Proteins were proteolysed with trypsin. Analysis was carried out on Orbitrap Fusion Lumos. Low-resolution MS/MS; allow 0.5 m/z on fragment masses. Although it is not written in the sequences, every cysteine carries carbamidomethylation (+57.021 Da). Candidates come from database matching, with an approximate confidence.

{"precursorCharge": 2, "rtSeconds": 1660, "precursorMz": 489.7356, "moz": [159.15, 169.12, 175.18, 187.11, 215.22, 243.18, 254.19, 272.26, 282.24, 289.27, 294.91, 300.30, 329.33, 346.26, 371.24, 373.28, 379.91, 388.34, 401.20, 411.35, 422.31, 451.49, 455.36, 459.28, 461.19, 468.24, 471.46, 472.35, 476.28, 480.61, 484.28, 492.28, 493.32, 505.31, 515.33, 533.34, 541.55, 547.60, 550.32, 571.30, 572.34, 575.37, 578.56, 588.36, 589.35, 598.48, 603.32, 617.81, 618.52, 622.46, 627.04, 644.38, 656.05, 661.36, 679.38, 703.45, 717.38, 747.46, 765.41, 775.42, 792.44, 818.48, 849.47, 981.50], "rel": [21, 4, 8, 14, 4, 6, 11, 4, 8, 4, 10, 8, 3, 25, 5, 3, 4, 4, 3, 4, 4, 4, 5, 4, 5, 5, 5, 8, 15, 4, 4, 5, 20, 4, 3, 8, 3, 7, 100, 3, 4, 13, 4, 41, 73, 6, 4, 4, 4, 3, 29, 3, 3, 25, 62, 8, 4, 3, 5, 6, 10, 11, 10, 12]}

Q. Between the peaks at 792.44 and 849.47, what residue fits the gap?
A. It works out to 57.03, which fits glycine (G) (residue mass 57.02).

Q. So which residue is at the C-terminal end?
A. Arginine (R).

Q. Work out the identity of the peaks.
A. 175.18 (y1); 289.27 (y2); 346.26 (y3); 493.32 (y4); 550.32 (y5); 679.38 (y6); 792.44 (y7); 849.47 (y8); 187.11 (b2); 300.30 (b3); 476.28 (y4-NH3); 533.34 (y5-NH3); 661.36 (y6-H2O); 775.42 (y7-NH3); 169.12 (b2-H2O); 282.24 (b3-H2O); 468.24 (b5-H2O); 159.15 (a2)

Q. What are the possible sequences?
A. EGLEGFGNR
Est. probability: 0.99

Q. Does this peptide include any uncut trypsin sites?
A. The peptide contains none.